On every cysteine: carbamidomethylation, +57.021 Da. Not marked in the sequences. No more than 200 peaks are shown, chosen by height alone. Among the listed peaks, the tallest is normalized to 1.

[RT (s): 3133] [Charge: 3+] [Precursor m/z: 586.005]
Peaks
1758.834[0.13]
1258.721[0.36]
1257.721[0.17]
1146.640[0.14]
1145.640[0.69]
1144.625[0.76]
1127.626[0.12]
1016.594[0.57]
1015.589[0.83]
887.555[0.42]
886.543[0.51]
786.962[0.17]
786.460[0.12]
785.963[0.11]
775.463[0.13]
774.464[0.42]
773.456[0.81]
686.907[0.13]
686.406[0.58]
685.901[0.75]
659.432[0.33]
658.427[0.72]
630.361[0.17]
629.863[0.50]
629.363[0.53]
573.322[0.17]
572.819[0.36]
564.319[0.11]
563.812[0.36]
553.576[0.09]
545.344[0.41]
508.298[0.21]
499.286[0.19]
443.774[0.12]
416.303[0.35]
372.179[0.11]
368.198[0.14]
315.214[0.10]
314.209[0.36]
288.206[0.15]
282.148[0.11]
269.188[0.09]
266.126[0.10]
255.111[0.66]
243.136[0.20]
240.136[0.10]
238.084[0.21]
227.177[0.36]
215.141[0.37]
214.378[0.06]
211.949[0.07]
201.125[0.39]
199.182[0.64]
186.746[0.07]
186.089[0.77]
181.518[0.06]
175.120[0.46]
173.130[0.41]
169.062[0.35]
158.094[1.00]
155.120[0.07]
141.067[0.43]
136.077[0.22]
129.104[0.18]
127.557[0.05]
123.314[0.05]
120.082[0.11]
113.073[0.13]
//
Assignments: 175.120 is y1 | 288.206 is y2 | 416.303 is y3 | 545.344 is y4 | 658.427 is y5 | 773.456 is y6 | 886.543 is y7 | 443.774 is y7 2+ | 1015.589 is y8 | 508.298 is y8 2+ | 1144.625 is y9 | 572.819 is y9 2+ | 1257.721 is y10 | 629.363 is y10 2+ | 685.901 is y11 2+ | 785.963 is y13 2+ | 186.089 is b2 | 499.286 is b5 | 563.812 is y9-H2O 2+ | 169.062 is b2-NH3 | 255.111 is b3-H2O | 368.198 is b4-H2O | 158.094 is a2 | 173.130 is int. SI-CO | 199.182 is int. IL-CO | 201.125 is int. SI | 215.141 is int. LE-CO | 227.177 is int. IL | 243.136 is int. LE | 314.209 is int. SIL | 372.179 is int. LEE | 315.214 is int. SIL isotope | 564.319 is y9-H2O 2+ isotope | 573.322 is y9 2+ isotope | 629.863 is y10 2+ isotope | 630.361 is y10 2+ 2nd isotope | 659.432 is y5 isotope | 686.406 is y11 2+ isotope | 686.907 is y11 2+ 2nd isotope | 774.464 is y6 isotope | 775.463 is y6 2nd isotope | 786.460 is y13 2+ isotope | 786.962 is y13 2+ 2nd isotope | 887.555 is y7 isotope | 1016.594 is y8 isotope
Ranking:
1. NASILLEELDLEKLR: secure, 99%
Mods: none; Bonds covered: 12 of 14; Source protein: Ankyrin repeat domain-containing protein 17 (ANKRD17, O75179); Taxon: Homo sapiens

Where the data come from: The sample analysed here came from Homo sapiens. Cleavage enzyme: trypsin. Fragmentation = HCD.